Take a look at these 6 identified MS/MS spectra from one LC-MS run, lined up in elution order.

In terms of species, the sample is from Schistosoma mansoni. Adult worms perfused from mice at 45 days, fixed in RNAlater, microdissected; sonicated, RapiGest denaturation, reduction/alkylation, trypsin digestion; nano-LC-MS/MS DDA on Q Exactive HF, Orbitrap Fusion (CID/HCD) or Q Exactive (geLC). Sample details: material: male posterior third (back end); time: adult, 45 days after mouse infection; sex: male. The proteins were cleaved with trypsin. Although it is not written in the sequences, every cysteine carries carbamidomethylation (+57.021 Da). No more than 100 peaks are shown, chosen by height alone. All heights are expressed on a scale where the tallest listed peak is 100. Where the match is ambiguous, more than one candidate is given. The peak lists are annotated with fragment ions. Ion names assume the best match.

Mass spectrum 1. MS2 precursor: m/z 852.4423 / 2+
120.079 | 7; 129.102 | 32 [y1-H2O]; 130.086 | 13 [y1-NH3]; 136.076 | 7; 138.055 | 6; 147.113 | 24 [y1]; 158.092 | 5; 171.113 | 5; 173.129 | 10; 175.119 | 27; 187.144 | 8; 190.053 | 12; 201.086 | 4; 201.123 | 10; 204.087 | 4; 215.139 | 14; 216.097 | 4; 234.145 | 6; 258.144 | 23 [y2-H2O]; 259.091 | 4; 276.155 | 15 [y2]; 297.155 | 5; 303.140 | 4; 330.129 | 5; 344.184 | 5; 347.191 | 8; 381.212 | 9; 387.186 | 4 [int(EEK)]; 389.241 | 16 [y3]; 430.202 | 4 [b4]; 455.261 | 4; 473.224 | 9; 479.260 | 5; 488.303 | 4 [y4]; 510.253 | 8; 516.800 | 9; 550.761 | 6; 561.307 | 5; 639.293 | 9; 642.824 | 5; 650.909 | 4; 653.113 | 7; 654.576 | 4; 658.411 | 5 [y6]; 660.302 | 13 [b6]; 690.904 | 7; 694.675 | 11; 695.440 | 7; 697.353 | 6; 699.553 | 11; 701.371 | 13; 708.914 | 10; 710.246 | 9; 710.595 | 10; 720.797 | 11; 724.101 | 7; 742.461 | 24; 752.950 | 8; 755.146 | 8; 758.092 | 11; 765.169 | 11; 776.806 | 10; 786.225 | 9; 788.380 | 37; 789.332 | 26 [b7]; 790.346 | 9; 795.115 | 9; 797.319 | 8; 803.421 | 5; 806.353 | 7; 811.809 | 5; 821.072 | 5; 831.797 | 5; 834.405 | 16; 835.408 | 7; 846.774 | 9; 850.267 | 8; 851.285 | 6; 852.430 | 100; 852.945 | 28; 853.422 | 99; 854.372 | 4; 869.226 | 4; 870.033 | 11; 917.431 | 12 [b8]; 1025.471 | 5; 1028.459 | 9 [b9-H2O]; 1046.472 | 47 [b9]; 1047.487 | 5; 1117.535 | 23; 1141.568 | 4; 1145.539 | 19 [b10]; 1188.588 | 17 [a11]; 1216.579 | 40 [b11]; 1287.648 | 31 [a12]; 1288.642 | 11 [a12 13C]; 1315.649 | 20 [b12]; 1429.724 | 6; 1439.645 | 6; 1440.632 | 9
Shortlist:
#1 RSGETEEKEVAVIEK (0.99)
Modifications: none
Precursor error: -2.2 ppm
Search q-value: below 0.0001
Species: Schistosoma mansoni

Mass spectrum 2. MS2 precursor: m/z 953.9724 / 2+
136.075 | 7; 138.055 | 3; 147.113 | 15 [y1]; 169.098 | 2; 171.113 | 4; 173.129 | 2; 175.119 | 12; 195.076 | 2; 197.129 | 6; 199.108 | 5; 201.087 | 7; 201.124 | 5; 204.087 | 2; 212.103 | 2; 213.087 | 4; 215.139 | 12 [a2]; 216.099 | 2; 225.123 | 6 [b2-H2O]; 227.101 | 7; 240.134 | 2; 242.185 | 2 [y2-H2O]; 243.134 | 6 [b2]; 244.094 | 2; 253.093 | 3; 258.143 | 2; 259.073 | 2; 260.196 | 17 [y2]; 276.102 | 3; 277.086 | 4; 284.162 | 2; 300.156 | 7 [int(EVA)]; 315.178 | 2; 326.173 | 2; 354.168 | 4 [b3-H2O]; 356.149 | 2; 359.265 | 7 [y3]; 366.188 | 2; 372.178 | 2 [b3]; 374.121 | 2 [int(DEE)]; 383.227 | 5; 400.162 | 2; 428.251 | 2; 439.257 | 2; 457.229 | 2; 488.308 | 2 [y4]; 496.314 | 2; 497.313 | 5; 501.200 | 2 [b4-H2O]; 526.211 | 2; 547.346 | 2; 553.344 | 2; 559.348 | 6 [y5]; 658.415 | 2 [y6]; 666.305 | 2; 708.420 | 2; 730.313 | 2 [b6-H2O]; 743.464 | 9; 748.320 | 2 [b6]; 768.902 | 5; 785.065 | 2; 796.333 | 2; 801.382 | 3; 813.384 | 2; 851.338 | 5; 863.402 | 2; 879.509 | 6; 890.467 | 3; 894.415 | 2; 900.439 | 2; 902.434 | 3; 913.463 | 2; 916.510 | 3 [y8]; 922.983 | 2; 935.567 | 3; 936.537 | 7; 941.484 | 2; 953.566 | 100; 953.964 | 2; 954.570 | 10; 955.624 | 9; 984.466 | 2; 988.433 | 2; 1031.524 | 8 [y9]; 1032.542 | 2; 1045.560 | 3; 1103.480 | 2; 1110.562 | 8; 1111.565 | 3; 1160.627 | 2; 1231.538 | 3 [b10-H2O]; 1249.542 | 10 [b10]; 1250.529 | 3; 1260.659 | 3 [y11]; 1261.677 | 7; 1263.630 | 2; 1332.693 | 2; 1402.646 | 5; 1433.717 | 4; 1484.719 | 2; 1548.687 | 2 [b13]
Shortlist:
#1 ELEM[+15.9949]QTKDEEVAEVLK (0.99)
Modifications: oxidation on M4
Precursor error: +3.2 ppm
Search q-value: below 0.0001

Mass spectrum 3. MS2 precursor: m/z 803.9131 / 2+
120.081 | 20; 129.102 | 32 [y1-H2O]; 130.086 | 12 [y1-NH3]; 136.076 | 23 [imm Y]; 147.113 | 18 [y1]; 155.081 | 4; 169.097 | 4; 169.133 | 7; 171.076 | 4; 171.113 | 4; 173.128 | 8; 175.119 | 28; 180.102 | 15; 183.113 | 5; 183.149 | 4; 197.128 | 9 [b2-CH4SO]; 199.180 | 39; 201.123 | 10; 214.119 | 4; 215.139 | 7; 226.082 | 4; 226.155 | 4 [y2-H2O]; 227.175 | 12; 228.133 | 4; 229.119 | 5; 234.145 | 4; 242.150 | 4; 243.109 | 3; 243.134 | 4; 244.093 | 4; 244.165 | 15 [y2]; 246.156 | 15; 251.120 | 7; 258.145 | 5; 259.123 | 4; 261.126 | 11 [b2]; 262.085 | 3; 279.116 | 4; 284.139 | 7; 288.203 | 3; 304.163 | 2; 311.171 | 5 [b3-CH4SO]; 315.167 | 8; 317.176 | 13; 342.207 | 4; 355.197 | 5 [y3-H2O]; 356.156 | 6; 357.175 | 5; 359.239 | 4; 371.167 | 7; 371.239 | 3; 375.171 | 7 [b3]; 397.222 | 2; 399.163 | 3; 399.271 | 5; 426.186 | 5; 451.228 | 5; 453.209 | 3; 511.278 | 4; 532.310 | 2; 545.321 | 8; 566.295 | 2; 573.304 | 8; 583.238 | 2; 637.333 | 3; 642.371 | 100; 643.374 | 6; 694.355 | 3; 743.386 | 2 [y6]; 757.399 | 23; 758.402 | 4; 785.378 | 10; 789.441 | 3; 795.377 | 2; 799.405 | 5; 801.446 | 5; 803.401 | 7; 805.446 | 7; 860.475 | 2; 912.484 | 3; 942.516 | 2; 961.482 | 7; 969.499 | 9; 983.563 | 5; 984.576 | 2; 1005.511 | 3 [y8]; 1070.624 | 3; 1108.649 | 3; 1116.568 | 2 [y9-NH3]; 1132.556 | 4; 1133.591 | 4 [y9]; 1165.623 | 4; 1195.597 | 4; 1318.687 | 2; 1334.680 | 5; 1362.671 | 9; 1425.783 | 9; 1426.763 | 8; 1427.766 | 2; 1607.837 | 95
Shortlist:
#1 LM[+15.9949]NVQYVEQLEPK (0.90)
Modifications: oxidation on M2
Precursor error: +2.7 ppm
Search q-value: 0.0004
Species: Schistosoma mansoni

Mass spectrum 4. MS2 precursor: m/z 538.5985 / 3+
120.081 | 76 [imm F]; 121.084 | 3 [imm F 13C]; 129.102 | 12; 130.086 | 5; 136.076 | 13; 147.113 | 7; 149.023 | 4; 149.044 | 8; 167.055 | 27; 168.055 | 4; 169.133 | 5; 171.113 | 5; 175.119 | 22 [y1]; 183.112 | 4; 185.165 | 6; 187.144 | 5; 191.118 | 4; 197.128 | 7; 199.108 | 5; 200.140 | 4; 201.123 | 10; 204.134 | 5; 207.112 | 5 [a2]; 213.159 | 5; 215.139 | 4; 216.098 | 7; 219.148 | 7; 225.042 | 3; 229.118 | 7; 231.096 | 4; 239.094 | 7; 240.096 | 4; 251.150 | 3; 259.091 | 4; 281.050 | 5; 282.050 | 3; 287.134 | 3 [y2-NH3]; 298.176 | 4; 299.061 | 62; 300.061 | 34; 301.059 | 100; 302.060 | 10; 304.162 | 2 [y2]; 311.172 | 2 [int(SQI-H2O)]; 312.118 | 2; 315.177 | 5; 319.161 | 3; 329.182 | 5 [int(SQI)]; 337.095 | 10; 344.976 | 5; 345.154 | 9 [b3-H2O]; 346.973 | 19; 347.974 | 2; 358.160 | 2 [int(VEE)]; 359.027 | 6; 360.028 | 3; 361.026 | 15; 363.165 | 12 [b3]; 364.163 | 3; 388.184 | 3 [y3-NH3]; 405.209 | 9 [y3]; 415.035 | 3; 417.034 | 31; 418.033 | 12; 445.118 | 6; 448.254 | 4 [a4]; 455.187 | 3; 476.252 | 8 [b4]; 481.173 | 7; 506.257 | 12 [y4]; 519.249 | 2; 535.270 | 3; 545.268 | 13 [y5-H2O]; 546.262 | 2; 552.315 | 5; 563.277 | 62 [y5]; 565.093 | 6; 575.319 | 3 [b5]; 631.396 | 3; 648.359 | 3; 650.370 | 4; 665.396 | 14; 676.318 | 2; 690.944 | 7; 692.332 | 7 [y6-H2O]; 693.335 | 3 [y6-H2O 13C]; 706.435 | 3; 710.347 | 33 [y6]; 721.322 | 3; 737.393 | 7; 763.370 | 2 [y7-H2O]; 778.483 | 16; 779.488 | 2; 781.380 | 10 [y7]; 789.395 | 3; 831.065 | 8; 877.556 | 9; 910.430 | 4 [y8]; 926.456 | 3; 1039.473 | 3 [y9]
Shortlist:
#1 FSQIVEEAFGTTER (0.99)
Modifications: none
Precursor error: +0.2 ppm
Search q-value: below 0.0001

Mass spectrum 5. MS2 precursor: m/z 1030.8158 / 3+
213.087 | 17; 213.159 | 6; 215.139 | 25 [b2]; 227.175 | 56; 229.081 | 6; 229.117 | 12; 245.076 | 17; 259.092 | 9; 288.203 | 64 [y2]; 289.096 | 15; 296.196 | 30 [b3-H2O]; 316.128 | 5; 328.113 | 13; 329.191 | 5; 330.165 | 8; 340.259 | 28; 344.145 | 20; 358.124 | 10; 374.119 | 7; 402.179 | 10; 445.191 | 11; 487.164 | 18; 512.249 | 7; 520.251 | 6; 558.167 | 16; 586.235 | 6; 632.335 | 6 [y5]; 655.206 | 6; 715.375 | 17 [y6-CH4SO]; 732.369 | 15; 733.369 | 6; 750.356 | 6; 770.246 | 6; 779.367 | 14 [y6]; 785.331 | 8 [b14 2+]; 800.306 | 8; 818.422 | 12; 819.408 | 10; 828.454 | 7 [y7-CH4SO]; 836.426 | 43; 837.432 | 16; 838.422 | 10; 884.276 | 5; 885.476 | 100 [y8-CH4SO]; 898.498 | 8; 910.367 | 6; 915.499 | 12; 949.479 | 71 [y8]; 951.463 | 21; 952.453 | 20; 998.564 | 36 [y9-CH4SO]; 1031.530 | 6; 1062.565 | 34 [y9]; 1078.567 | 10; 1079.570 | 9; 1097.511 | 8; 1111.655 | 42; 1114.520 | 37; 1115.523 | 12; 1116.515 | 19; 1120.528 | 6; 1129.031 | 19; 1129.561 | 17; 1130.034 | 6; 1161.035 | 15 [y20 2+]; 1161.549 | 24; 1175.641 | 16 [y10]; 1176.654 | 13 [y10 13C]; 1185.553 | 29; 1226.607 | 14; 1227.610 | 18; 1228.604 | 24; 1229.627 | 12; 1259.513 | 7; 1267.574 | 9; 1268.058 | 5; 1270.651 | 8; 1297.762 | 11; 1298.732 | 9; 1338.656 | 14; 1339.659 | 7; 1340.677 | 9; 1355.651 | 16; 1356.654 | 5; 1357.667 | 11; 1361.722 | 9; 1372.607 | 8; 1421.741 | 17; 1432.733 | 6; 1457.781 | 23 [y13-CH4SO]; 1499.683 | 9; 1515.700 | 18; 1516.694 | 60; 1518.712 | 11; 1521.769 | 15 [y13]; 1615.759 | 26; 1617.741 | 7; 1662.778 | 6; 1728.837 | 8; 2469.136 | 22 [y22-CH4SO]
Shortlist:
#1 ITVEDPDPDDDDNKCSVLIGLM[+15.9949]QTDIR (0.90)
Modifications: oxidation on M22
Precursor error: +2.8 ppm
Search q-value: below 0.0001

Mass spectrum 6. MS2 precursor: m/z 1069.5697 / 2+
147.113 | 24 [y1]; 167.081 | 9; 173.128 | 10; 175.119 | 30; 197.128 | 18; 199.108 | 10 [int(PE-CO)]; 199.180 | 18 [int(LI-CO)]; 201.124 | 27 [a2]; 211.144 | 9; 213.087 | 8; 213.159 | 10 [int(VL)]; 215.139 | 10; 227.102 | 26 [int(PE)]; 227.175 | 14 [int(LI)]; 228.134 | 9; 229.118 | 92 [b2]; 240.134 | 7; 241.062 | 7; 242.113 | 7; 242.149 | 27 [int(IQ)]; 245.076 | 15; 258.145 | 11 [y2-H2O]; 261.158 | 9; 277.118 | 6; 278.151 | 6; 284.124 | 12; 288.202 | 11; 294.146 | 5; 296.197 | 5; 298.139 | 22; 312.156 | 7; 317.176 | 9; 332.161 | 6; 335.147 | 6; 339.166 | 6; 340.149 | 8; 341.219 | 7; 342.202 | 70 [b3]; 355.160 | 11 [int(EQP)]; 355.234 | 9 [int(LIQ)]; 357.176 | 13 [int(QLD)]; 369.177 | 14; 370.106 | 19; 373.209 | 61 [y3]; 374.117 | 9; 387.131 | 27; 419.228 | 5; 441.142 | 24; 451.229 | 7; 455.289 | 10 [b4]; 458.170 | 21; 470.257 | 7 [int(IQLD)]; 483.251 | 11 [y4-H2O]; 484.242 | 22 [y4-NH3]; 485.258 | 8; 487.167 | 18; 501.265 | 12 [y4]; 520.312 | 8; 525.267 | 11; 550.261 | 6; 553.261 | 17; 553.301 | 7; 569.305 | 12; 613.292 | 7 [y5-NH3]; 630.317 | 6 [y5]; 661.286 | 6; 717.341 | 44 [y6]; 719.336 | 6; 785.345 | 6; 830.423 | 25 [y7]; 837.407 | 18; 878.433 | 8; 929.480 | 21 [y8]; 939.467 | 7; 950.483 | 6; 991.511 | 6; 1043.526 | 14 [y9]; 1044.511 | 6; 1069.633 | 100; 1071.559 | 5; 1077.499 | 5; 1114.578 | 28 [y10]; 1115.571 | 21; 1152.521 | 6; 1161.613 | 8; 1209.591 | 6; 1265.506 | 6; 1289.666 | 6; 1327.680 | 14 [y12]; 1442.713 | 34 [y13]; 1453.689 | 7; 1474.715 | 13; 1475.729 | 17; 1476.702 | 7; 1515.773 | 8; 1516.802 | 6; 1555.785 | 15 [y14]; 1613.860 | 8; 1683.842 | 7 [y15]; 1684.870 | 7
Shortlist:
#1 VELIQLDNVANVLSEQPEK (0.99)
Modifications: none
Precursor error: -0.8 ppm
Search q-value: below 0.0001
Species: Schistosoma mansoni